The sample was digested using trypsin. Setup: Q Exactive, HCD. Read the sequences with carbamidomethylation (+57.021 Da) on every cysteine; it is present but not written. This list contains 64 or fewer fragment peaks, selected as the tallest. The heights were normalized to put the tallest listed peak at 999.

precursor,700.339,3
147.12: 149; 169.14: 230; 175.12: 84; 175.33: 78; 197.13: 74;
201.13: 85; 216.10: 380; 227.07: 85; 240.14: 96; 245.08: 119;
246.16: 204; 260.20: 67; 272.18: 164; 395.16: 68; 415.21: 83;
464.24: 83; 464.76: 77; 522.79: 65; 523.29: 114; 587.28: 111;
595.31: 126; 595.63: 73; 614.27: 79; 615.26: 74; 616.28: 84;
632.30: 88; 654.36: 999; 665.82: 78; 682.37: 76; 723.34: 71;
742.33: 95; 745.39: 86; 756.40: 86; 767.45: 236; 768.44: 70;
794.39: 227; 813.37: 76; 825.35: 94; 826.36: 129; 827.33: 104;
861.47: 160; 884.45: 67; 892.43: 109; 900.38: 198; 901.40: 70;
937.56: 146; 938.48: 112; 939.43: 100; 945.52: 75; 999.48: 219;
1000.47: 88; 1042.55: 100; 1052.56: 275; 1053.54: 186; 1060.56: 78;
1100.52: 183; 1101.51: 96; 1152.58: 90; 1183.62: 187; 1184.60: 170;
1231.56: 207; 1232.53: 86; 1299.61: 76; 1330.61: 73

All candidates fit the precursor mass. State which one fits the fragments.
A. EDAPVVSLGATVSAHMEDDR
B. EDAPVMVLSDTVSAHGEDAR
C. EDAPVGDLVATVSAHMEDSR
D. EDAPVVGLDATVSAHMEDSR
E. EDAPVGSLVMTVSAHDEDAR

Best fit: E

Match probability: 99%
Fragment matches: 175.12 is y1 | 246.16 is y2 | 813.37 is y7 | 900.38 is y8 | 1231.56 is y11 | 616.28 is y11++ | 1330.61 is y12 | 665.82 is y12++ | 794.39 is y15++ | 892.43 is y17++ | 245.08 is b2 | 999.48 is b10 | 1100.52 is b11 | 227.07 is b2-H2O | 395.16 is b4-H2O